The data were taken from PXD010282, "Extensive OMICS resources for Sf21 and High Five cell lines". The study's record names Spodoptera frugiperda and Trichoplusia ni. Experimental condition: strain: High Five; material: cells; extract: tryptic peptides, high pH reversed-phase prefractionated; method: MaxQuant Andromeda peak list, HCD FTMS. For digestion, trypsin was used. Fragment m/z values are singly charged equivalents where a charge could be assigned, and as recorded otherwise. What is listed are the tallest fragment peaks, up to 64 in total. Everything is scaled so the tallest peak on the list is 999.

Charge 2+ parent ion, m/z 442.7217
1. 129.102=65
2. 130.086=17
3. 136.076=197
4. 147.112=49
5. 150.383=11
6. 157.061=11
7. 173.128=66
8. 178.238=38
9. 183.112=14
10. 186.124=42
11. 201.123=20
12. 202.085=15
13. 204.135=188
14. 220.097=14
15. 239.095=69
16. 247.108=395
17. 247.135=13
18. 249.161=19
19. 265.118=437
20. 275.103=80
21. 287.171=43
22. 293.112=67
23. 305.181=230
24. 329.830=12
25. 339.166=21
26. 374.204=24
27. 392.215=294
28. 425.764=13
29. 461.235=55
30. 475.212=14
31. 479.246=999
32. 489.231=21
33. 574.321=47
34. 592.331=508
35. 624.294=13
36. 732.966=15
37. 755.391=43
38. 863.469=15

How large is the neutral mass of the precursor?
883.429 Da. Working: subtract the proton mass 1.00728 from the m/z, then multiply by 2.

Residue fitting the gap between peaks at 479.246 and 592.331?
The match is leucine or isoleucine (L/I): gap 113.085, residue mass 113.084.

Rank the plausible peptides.
EYLSSTGK
Certainty: high

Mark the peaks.
129.102 = y1-H2O; 130.086 = y1-NH3; 136.076 = imm. Y; 147.112 = y1; 173.128 = internal-LS-CO; 183.112 = internal-LS-H2O; 186.124 = y2-H2O; 201.123 = internal-LS; 204.135 = y2; 265.118 = a2; 275.103 = b2-H2O; 287.171 = y3-H2O; 293.112 = b2; 305.181 = y3; 374.204 = y4-H2O; 392.215 = y4; 461.235 = y5-H2O; 475.212 = b4-H2O; 479.246 = y5; 574.321 = y6-H2O; 592.331 = y6; 755.391 = y7

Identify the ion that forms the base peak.
It is y5 at m/z 479.246: the last 5 residues (SSTGK), charge 1+.

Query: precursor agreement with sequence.
By calculation the m/z is 442.7216, which means an error of +0.2 ppm.